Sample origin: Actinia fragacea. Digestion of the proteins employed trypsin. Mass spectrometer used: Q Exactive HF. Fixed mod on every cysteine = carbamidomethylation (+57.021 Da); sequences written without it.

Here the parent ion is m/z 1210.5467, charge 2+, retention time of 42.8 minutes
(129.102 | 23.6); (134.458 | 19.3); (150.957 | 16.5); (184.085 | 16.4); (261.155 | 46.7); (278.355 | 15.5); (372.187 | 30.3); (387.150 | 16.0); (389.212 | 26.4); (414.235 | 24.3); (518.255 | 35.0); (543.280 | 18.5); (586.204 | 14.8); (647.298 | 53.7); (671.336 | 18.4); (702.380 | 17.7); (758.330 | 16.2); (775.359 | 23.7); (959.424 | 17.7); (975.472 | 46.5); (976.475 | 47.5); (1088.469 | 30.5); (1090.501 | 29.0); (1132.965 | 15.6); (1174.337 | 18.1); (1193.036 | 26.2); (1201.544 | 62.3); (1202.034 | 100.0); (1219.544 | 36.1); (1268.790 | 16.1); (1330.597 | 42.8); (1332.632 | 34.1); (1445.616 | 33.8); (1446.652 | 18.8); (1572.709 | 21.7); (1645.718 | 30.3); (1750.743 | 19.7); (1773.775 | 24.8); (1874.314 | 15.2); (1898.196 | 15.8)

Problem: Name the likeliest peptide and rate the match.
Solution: KGVEEQCQELEDSLQEEQNK
Match confidence: confident
Runners-up: none close

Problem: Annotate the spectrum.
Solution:
y1-H2O 129.102
y2 261.155
y3-NH3 372.187
int EEQ 387.150
y3 389.212
b4 414.235
y4 518.255
b5 543.280
y5 647.298
b6 671.336
y6-NH3 758.330
y6 775.359
b8 959.424
y8 975.472
y8 isotope 976.475
b9 1088.469
y9 1090.501
b10 1201.544
parent-NH3 2+ 1202.034
y10 1219.544
b11 1330.597
y11 1332.632
b12 1445.616
y13-NH3 1572.709
b14 1645.718
b15 1773.775

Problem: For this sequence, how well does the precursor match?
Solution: Computed m/z 1210.5477, giving -0.9 ppm error.

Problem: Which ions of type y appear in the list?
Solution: y2, y3, y4, y5, y6, y8, y9, y10 and y11.

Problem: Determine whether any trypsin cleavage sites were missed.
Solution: Missed cleavages: 1; C-terminal to K1.